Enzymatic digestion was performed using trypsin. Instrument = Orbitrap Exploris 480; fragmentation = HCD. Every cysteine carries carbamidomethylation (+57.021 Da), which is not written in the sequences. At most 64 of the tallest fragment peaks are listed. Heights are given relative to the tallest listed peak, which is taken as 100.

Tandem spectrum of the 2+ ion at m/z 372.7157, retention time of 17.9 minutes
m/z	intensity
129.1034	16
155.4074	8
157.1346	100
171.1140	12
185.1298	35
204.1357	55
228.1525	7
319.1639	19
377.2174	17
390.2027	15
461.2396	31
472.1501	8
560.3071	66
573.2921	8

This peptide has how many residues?
It has 8 residues.

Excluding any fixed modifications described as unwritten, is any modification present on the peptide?
None to report.

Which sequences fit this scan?
AIVAADGK - secure, 99%

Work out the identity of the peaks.
129.1034 (y1-H2O) | 157.1346 (a2) | 171.1140 (int(VA)) | 185.1298 (b2) | 204.1357 (y2) | 319.1639 (y3) | 390.2027 (y4) | 461.2396 (y5) | 560.3071 (y6)